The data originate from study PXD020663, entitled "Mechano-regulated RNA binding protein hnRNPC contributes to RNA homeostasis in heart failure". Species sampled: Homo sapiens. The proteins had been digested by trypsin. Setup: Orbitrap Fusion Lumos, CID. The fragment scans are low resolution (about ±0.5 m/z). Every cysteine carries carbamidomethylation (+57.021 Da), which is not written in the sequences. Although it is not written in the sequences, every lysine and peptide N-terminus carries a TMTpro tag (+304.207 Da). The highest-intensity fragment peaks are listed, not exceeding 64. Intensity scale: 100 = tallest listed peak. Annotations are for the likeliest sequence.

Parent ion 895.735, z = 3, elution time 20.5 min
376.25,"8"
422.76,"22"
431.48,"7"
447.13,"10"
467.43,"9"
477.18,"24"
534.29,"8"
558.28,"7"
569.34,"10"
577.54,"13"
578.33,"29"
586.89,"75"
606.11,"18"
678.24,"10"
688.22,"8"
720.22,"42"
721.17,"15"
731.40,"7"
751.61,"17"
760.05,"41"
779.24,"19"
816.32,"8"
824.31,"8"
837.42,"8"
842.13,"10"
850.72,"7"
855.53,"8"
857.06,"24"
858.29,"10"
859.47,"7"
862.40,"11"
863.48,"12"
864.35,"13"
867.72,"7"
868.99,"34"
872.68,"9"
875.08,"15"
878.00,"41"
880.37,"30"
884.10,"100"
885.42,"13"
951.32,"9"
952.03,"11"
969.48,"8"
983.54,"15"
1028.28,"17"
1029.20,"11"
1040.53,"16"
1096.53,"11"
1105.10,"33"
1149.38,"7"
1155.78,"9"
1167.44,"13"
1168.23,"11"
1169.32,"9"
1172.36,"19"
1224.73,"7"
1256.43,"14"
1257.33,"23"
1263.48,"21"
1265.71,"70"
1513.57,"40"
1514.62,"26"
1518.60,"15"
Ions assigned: 477.18 is y5+, 606.11 is y6+ +E, 720.22 is y7+ +N, 1028.28 is y10+ +GNH, 558.28 is y11++ +S, 1172.36 is y12+ +G, 586.89 is y12++, 731.40 is y15++ +SSD, 1518.60 is y16+ +G, 760.05 is y16++, 824.31 is y17++ +E, 867.72 is y18++ +S, 1155.78 is y25++, 376.25 is b1+ +A, 447.13 is b2+ +A, 534.29 is b3+ +S, 678.24 is b5+ +SG, 779.24 is b6+ +T, 880.37 is b7+ +T, 951.32 is b8+ +A, 1167.44 is b10+ +SE, 1513.57 is b14+, 983.54 is b19++, 1040.53 is b20++ +N, 1105.10 is b21++ +E, 1256.43 is b25++, 862.40 is b7-H2O+, 1149.38 is b10-H2O+, 721.17 is y7+ iso1, 1029.20 is y10+ iso1, 1514.62 is b14+ iso1
Possible identities:
* AASSGTTASEGSSDGSGNHNEGSTGR - 99%
Modifications: only the fixed ones; Chemical formula: C96[13C]7H166N34[15N]2O48; Calculated monoisotopic mass: 2684.1831 Da; Matched intensity: 49%; Backbone bonds with an ion: 17 of 25; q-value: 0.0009; Protein: Trinucleotide repeat-containing gene 6C protein (TNRC6C, Q9HCJ0); Stretches of unproven order: S4-G5, S12-D14, G17-H19, G22-G25